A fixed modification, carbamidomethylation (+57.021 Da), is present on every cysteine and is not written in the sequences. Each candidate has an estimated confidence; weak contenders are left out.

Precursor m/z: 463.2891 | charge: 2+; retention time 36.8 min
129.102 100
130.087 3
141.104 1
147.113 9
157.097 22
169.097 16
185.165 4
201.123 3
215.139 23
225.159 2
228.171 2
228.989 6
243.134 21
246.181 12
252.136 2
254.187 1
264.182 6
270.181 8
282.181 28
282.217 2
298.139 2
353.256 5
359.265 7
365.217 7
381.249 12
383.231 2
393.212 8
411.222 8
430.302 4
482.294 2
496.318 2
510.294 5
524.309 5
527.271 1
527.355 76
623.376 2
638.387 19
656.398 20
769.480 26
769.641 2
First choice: GVIEPALVK [near certain]
Modified residues: none
Molecular formula: C43H76N10O12
Precursor error: -0.8 ppm
Measured neutral mass: 924.564 Da
Residues whose order the peaks leave open: G1-V2
Identified fragments:
129.102 100 a2
130.087 3 y1-NH3
141.104 1 int. PA-CO
147.113 9 y1
157.097 22 b2
169.097 16 int. PA
185.165 4 unknown
201.123 3 unknown
215.139 23 int. IE-CO
225.159 2 unknown
228.171 2 y2-H2O
228.989 6 unknown
243.134 21 int. IE
246.181 12 y2
252.136 2 unknown
254.187 1 unknown
264.182 6 y5^2+
270.181 8 b3
282.181 28 int. PAL
282.217 2 unknown
298.139 2 int. EPA
353.256 5 unknown
359.265 7 y3
365.217 7 unknown
381.249 12 int. PALV
383.231 2 unknown
393.212 8 unknown
411.222 8 int. IEPA
430.302 4 y4
482.294 2 unknown
496.318 2 unknown
510.294 5 unknown
524.309 5 unknown
527.271 1 unknown
527.355 76 y5
623.376 2 unknown
638.387 19 y6-H2O
656.398 20 y6
769.480 26 y7
769.641 2 unknown

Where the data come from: Recorded for this sample: organism: Metallosphaera javensis; material: whole cells; treatment: none (host monoculture). The digestion used trypsin. Acquired on Orbitrap Exploris 480 with HCD.